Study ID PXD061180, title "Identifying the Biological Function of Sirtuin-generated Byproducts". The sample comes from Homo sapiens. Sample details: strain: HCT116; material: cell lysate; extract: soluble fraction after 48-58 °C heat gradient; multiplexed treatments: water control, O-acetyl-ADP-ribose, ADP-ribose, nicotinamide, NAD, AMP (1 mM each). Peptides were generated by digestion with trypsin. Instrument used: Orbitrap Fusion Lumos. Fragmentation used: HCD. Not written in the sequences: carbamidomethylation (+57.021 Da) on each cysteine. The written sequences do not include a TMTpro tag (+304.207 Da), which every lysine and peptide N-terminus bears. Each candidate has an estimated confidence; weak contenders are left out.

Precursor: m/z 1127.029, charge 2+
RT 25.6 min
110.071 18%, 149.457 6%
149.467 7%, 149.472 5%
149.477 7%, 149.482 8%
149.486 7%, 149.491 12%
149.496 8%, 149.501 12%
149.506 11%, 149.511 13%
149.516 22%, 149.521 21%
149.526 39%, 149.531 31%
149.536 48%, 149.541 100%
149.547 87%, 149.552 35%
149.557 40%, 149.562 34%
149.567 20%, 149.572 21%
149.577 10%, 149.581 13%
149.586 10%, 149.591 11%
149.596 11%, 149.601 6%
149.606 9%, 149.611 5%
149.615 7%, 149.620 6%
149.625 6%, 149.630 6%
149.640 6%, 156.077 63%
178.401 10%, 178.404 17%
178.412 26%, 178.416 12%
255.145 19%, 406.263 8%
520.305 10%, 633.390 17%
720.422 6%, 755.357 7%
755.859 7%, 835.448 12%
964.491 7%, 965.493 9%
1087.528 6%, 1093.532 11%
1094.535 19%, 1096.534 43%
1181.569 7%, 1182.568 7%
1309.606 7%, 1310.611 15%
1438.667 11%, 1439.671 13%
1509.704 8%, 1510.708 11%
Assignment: TNISDEESEQATEM[+15.9949]LVH
Estimated confidence: 99%
PTMs: oxidation on M14
Elemental formula: C86[13C]7H150N22[15N]2O38S
Calculated monoisotopic mass: 2252.0439 Da
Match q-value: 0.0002
From protein: Vinculin (VCL, P18206)
Fragment annotation:
- 156.077: y1
- 1096.534: y10-CH4SO
- 255.145: y2
- 110.071: imm. H
- 633.390: b3
- 835.448: b5
- 1093.532: b7
- 520.305: b2
- 965.493: b6 iso1
- 406.263: b1
- 964.491: b6
- 1309.606: b9
- 720.422: b4